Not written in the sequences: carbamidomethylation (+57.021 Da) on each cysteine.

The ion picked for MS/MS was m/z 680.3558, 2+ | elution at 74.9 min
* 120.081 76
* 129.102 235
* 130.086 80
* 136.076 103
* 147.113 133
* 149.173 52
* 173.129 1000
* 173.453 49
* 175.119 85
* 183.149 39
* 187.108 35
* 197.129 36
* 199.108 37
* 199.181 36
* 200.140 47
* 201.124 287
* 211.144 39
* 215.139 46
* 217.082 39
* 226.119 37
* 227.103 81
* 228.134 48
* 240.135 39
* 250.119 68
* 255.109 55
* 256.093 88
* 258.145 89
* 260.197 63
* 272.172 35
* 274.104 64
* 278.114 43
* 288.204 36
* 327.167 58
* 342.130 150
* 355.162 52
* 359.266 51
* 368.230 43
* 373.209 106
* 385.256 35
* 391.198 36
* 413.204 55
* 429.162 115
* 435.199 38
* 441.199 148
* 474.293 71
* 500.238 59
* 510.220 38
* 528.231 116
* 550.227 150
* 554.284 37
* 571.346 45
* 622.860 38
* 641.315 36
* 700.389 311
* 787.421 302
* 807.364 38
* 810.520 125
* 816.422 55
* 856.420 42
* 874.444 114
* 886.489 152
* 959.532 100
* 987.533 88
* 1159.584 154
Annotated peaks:
- 129.102: y_1-H2O
- 130.086: y_1-NH3
- 147.113: y_1
- 173.129: a_2
- 187.108: VS internal
- 199.108: PE-CO internal
- 201.124: b_2
- 217.082: N(+0.98)T internal
- 227.103: PE internal
- 240.135: b_3-H2O
- 256.093: GN(+0.98)T-H2O internal
- 258.145: b_3
- 260.197: y_2
- 274.104: GN(+0.98)T internal
- 342.130: PED internal
- 355.162: b_4-H2O
- 359.266: y_3
- 413.204: VSPE internal
- 429.162: SPED internal
- 441.199: PEDV internal
- 474.293: y_4
- 554.284: PEDVI internal
- 700.389: y_6
- 787.421: y_7
- 886.489: y_8
- 987.533: y_9
- 1159.584: y_11
Peptide: SLGN(+0.98)TVSPEDVIK
Probability correct: 0.99
Mods: deamidation on N4 | Elemental formula: C58H98N14O23 | Theoretical neutral mass: 1358.6929 Da | Source protein: Isoleucine--tRNA ligase (ileS, Q8RH47) | Stretches of unproven order: S1-L2, P8-E9

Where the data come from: The biological source of the sample is Fusobacterium nucleatum subsp. nucleatum ATCC 23726. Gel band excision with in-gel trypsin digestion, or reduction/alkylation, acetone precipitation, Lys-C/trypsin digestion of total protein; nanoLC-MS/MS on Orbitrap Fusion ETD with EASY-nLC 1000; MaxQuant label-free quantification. Conditions of this sample: strain: ATCC 23726; material: cells; genome: NZ_CP028109.1. Protease used: trypsin. The instrument was Orbitrap Fusion, and the fragmentation method was HCD.